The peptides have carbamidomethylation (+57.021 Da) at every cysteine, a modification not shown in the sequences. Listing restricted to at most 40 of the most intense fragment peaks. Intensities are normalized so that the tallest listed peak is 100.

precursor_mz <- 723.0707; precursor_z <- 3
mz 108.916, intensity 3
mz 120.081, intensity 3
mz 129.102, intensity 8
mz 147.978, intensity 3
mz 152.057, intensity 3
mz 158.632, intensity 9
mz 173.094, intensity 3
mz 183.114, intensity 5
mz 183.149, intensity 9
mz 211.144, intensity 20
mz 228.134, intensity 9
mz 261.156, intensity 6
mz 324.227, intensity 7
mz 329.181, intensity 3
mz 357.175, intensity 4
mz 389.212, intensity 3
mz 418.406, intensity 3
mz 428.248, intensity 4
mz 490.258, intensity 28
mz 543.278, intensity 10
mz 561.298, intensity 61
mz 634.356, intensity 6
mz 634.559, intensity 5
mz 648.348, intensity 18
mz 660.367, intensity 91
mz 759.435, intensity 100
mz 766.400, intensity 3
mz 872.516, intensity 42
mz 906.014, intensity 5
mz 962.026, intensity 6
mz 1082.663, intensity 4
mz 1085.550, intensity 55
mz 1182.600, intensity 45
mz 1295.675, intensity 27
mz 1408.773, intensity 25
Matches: {"GAVETAEKLDAPLIVVATQGGK": "99%"}
PTMs: none
Chemical formula: C95H163N25O32
Bonds covered: 11 of 21
Species: Escherichia coli
Neutral mass: 2166.190 Da
Residues whose order the peaks leave open: G1-V3, T5-A11, G20-K22
Fragment assignments:
y1-H2O: 129.102
PL-CO internal: 183.149
PL internal: 211.144
b3: 228.134
y3: 261.156
PLI internal: 324.227
a4: 329.181
b4: 357.175
y4: 389.212
y9-NH3++: 428.248
y5: 490.258
b11++: 543.278
y6: 561.298
b13++: 648.348
y7: 660.367
y8: 759.435
y9: 872.516
y18++: 906.014
y19-NH3++: 962.026
y11: 1082.663
b11: 1085.550
b12: 1182.600
b13: 1295.675
b14: 1408.773

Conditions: Sample from Escherichia coli. Digestion of the proteins employed trypsin. What were the spectra measured on? Q Exactive Plus. Processing: isotope clusters collapsed and converted to charge 1; other peaks left as measured.